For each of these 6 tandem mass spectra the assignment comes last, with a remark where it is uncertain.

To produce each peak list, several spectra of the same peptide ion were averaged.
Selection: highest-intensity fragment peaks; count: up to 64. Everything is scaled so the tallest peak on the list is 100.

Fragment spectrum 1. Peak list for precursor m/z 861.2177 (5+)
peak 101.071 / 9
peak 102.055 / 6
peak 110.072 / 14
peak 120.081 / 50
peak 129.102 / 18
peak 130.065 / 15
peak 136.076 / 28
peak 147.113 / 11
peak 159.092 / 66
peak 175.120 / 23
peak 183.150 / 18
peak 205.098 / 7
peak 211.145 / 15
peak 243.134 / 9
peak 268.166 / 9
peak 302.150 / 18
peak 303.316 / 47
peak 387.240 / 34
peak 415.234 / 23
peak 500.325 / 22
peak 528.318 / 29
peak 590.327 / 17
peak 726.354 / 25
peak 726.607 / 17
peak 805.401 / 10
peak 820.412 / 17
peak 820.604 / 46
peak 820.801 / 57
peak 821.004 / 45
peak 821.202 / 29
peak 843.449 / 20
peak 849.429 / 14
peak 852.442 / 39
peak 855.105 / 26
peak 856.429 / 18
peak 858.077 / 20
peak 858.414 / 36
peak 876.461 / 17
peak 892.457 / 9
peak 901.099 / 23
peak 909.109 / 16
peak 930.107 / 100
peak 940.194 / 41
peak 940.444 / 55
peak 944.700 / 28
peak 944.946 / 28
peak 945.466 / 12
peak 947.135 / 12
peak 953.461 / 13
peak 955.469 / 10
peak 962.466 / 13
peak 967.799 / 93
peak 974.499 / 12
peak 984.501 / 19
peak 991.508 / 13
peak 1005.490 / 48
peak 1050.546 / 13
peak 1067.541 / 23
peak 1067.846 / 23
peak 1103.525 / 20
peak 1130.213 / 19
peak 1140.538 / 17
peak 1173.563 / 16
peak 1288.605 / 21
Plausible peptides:
#1 FGPLIQEMDAWLLSEGTHLRPYETLGAHADTM[+15.9949]DGVTGTR: 0.85
#2 something else: 0.15
Modified residues: oxidation on M32
Taxon: Escherichia coli
Fragment ions:
ion	m/z
imm. Q	101.07
imm. E	102.06
imm. H	110.07
imm. F	120.08
imm. Y	136.08
imm. W	159.09
y1	175.12
PL-CO internal	183.15
b2	205.10
PL internal	211.15
GPL internal	268.17
b3	302.15
a4	387.24
b4	415.23
a5	500.33
b5	528.32
y6	590.33
y22^3	805.40
y37^5	820.41
y37^5 13C	820.60
y37^5 13C2	820.80
y37^5 13C3	821.00
b22^3	852.44
y24^3	858.08
y24^3 13C	858.41
y25^3	901.10
y26^3	930.11
y27^3	967.80
y28^3	1005.49
y29^3	1067.54
b11	1288.61

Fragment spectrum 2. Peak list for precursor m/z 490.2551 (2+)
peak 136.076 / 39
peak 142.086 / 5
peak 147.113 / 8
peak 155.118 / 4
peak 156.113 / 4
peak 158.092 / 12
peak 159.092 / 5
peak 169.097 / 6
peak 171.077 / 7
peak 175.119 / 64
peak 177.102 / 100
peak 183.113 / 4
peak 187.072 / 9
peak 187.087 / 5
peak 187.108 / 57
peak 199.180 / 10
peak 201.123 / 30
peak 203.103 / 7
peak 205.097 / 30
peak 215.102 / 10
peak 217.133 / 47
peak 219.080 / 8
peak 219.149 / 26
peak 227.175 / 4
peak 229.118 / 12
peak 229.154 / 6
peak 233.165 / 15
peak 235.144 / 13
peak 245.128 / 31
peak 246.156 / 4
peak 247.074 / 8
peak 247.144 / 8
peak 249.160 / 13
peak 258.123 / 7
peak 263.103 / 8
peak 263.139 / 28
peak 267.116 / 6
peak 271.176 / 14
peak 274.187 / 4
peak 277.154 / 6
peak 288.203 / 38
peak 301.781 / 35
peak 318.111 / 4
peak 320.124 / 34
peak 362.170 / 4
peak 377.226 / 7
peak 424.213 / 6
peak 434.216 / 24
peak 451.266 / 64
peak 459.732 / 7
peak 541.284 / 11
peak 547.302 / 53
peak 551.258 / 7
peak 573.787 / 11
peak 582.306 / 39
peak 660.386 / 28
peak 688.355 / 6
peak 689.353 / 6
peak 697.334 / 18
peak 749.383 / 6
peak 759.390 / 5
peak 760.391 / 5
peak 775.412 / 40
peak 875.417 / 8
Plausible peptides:
#1 GFDILC[+57.0215]VR: 0.99
Modified residues: carbamidomethylation on C6
Taxon: Escherichia coli
Fragment ions:
ion	m/z
y1-NH3	158.09
y1	175.12
a2	177.10
b2-H2O	187.09
b2	205.10
y2	274.19
b3	320.12
y3	434.22
y4	547.30
y5	660.39
y6	775.41

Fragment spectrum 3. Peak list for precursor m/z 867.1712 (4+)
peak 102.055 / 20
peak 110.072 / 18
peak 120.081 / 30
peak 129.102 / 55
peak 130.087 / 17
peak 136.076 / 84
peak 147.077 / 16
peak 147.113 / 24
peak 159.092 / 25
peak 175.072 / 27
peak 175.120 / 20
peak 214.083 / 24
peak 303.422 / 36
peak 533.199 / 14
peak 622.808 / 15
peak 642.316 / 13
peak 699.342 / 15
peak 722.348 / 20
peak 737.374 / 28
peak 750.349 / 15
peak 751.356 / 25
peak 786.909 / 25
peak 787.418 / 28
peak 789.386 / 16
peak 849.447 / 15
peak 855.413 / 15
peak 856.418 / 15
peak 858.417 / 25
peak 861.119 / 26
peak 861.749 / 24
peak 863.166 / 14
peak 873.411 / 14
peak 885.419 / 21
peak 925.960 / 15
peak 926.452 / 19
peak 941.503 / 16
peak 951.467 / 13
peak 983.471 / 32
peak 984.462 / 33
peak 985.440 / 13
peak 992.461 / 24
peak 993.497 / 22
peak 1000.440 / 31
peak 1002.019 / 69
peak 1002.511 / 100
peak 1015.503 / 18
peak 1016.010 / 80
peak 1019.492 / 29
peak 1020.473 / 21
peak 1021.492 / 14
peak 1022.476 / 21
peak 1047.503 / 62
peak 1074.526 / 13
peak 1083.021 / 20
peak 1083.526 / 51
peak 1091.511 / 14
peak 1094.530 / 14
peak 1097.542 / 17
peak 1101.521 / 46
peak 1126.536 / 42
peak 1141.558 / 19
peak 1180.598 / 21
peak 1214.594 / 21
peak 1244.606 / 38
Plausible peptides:
#1 ESWQDKVEVLSAGADDYVTKPFHIEEVM[+15.9949]AR: 0.90
Modified residues: oxidation on M28
Taxon: Escherichia coli
Fragment ions:
ion	m/z
a1	102.06
imm. H	110.07
imm. F	120.08
imm. Y	136.08
imm. W	159.09
y1	175.12
y10^2	622.81
b11-H2O^2	642.32
y19^3	722.35
y12^2	737.37
y6	750.35
y20^3	751.36
y13^2	786.91
y13^2 13C	787.42
b7	873.41
y15^2	925.96
y15^2 13C	926.45
y16-CH4SO^2	951.47
y16^2	983.47
y19^2	1083.02
y20-CH4SO^2	1094.53
b9	1101.52
y20^2	1126.54
y10-CH4SO	1180.60
b10	1214.59
y10	1244.61

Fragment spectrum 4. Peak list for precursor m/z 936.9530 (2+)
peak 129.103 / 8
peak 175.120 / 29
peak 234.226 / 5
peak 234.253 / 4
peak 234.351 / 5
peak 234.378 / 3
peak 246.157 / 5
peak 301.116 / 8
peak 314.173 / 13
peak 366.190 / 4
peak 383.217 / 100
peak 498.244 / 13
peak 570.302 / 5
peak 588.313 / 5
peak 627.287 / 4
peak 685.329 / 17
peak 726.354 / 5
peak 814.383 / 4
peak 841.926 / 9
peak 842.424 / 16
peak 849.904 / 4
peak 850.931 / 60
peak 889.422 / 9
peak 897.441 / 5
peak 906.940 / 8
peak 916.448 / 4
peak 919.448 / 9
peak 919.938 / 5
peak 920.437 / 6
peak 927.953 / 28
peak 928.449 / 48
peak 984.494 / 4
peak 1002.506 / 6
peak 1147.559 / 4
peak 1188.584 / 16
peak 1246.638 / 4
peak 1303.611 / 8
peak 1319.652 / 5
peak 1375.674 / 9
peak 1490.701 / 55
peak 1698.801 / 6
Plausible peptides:
#1 GDQIRDWLYVEDHAR: 0.99
Modified residues: none
Taxon: Escherichia coli
Fragment ions:
ion	m/z
y1	175.12
y2	246.16
b3	301.12
y3-NH3	366.19
y3	383.22
y4	498.24
b5	570.30
y5	627.29
b6	685.33
y6	726.35
b13^2	814.38
y13-H2O^2	841.93
y13-NH3^2	842.42
b14^2	849.90
y13^2	850.93
y7	889.42
p-H2O^2	927.95
p-NH3^2	928.45
b8	984.49
y8	1002.51
b9	1147.56
y9	1188.58
b10	1246.64
y10	1303.61
b11	1375.67
b12	1490.70
b14	1698.80

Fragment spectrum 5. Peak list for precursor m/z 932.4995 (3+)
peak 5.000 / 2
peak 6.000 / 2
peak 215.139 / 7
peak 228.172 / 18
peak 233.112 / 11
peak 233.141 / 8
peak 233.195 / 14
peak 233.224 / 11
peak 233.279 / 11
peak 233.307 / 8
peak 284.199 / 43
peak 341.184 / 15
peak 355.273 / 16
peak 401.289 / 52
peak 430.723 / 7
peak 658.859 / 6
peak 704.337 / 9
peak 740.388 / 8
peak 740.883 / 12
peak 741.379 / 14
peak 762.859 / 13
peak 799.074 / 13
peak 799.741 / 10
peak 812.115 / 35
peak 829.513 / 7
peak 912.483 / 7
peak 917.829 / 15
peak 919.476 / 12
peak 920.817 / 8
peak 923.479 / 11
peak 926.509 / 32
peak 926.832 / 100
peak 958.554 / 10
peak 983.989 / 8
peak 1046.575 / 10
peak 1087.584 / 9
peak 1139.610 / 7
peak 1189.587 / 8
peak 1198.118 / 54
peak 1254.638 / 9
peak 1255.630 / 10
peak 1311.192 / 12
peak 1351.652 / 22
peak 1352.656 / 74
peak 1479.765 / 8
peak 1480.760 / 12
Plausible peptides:
#1 FVDRGERPFVLGPTHEEVITDLIR: 0.90
Modified residues: none
Taxon: Escherichia coli
Fragment ions:
ion	m/z
IT internal	215.14
y3	401.29
b7^2	430.72
b11^2	658.86
b6	704.34
y13^2	740.39
y13^2 13C	740.88
y13^2 13C2	741.38
y21^3	812.12
y7	829.51
b16^2	919.48
p-H2O^3	926.51
p-NH3^3	926.83
y8	958.55
b17^2	983.99
y18^2	1046.58
y9	1087.58
y20^2	1139.61
b21-NH3^2	1189.59
b21^2	1198.12
b22^2	1254.64
b23^2	1311.19
y13	1479.77
y13 13C	1480.76

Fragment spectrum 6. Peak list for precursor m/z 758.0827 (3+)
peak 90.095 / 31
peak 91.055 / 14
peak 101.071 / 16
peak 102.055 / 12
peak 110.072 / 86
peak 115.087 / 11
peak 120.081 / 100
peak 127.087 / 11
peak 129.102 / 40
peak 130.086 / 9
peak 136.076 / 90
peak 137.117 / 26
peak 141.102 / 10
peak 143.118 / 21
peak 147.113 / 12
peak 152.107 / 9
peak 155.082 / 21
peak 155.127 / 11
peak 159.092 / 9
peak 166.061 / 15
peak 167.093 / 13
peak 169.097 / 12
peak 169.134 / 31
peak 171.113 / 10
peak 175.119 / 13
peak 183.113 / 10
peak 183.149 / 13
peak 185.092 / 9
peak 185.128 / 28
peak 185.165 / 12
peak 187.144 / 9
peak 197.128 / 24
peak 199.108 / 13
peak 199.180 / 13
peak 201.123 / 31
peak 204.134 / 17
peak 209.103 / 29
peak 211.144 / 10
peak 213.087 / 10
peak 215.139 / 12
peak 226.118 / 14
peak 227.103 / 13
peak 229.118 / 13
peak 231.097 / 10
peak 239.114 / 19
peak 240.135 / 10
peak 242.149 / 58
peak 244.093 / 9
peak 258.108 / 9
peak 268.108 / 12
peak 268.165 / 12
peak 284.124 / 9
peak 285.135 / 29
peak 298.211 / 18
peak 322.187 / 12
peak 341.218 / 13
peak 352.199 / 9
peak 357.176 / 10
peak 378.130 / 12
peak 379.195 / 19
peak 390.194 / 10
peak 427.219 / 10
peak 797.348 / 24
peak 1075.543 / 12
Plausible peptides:
#1 FHGPIIGAGAYTVEKAETLIGK: 0.60
#2 something else: 0.40
Fragment ions:
ion	m/z
imm. E	102.06
imm. H	110.07
imm. F	120.08
y1-H2O	129.10
y1-NH3	130.09
imm. Y	136.08
y1	147.11
y2	204.13
IGA internal	242.15
GPI internal	268.17
b2	285.14
y6-NH3^2	322.19

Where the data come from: Organism of origin: Escherichia coli. The spectra were recorded with HCD fragmentation.